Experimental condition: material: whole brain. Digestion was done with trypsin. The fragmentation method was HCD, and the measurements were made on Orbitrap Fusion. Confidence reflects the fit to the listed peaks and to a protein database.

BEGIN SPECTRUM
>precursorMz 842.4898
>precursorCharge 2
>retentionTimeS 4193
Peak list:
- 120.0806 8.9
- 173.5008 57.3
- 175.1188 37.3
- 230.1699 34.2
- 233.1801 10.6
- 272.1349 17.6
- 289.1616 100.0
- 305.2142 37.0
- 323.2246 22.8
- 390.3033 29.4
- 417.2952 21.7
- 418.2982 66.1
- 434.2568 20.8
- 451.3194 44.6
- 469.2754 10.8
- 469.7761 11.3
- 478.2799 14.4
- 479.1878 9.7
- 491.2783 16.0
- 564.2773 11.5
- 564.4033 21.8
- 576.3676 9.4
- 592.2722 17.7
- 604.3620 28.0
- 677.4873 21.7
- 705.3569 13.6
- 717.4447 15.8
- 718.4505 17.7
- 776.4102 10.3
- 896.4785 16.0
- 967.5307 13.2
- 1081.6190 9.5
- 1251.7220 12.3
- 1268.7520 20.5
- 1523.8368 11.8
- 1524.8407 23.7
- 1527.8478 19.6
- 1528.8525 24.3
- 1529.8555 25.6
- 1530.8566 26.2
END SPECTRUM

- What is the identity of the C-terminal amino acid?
  Arginine (R).

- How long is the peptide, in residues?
  It has 12 residues.

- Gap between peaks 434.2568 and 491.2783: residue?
  The gap equals 57.0215 and corresponds to glycine (G), which has a residue mass of 57.0215.

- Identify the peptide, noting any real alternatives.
  (tmtpro)-EGIIHTLIVDNR
Est. probability: 0.99

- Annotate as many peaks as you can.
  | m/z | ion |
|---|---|
| 175.1188 | y(1) |
| 289.1616 | y(2) |
| 967.5307 | y(8) |
| 434.2568 | b(1) |
| 491.2783 | b(2) |
| 604.3620 | b(3) |
| 717.4447 | b(4) |
| 478.2799 | b(6)^2 |
| 272.1349 | y(2)-NH3 |
| 469.2754 | b(6)-H2O^2 |
| 576.3676 | a(3) |
| 305.2142 | whole tag |
| 469.7761 | b(6)-H2O^2+i |